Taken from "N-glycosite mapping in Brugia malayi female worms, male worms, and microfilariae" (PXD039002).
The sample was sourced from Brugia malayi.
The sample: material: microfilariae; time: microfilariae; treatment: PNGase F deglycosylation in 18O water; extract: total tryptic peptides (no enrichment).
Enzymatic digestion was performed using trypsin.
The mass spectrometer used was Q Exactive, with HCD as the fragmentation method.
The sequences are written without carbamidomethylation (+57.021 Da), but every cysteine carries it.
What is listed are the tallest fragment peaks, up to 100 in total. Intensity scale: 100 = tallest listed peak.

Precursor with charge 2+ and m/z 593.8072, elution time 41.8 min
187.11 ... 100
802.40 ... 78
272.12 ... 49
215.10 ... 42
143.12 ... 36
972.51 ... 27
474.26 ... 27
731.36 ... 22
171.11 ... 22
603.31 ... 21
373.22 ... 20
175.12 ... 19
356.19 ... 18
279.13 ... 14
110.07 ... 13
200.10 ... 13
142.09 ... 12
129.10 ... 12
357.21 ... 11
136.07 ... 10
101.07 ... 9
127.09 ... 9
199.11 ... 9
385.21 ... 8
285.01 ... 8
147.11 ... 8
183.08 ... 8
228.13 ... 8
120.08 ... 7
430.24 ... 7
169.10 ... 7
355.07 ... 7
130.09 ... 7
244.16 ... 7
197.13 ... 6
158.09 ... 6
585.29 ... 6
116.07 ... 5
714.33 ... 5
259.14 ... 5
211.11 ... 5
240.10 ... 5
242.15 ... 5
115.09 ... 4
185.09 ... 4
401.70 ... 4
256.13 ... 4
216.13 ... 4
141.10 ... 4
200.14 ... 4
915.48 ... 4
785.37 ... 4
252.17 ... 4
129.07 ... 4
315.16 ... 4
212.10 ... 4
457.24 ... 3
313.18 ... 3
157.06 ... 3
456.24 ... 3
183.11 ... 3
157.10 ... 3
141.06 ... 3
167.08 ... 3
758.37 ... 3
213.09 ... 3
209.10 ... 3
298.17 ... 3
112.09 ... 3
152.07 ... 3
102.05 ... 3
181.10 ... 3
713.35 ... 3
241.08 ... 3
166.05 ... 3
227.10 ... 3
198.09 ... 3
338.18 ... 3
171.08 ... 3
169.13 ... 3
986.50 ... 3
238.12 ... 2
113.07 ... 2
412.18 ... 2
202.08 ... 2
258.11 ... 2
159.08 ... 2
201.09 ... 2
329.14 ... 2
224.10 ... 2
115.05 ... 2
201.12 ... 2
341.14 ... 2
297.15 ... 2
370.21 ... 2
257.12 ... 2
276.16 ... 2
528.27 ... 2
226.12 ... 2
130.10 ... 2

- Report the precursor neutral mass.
  1185.600 Da, where the mass equals 2 times (m/z − 1.00728).

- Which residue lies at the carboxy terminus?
  Arginine, R.

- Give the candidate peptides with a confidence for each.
  DVGIAQETPTR
Certainty: 99%

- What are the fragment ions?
  175.12 -> y1 +R, 276.16 -> y2 +T, 373.22 -> y3 +P, 474.26 -> y4 +T, 603.31 -> y5 +E, 731.36 -> y6 +Q, 802.40 -> y7 +A, 401.70 -> y7^2, 915.48 -> y8 +I, 972.51 -> y9 +G, 215.10 -> b2 +DV, 272.12 -> b3 +G, 385.21 -> b4 +I, 456.24 -> b5 +A, 158.09 -> y1-17, 259.14 -> y2-17, 356.19 -> y3-17, 457.24 -> y4-17, 714.33 -> y6-17, 785.37 -> y7-17, 187.11 -> a2, 357.21 -> a4, 585.29 -> precursor-17^2, 129.10 -> internal VG-28, 143.12 -> internal GI-28, 157.10 -> internal VG, 171.11 -> internal GI, 181.10 -> internal TP-18, 199.11 -> internal TP, 200.10 -> internal AQ, 240.10 -> internal QE-18, 242.15 -> internal GIA, 258.11 -> internal QE, 313.18 -> internal IAQ, 329.14 -> internal AQE, 370.21 -> internal GIAQ, 101.07 -> imm Q, 102.05 -> imm E, 112.09 -> imm R-17